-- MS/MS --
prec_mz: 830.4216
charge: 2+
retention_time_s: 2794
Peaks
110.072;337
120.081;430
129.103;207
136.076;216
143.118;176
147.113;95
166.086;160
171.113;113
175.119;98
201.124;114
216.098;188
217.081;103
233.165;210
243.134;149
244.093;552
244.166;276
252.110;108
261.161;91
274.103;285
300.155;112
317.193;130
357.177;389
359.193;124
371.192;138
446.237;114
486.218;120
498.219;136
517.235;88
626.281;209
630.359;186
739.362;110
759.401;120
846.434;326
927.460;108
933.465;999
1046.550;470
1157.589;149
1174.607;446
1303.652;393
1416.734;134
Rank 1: NELEQLSSEALEAAR (prob. 90%)
Explained intensity: 60%
Protein match: Large ribosomal subunit protein uL16 (RPL10, P41805)
Protein's organism: Saccharomyces cerevisiae
Neutral mass: 1658.829 Da
Specificity: one end was not made by the enzyme
Ion assignments:
933.465: y9
244.093: b2
1046.550: y10
1174.607: y11
1303.652: y12
357.177: b3
846.434: y8
216.098: a2
630.359: y6
1157.589: y11-NH3
243.134: int. EL
371.192: int. LEQ
1416.734: y13
317.193: y3
759.401: y7
486.218: b4
446.237: y4
201.124: int. LS
217.081: int. SE
175.119: y1

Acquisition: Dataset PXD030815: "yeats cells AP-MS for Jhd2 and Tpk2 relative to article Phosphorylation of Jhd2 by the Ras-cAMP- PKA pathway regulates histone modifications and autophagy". The sample was taken from Saccharomyces cerevisiae. Recorded for this sample: material: affinity-purified protein complexes from cell lysate; medium: YPD rich medium; time: grown to OD600 1.0; extract: anti-FLAG or IgG bead affinity purification, on-bead trypsin digest. Digestion was done with trypsin. The peptide ions were fragmented by HCD; the mass spectrometer was Q Exactive HF.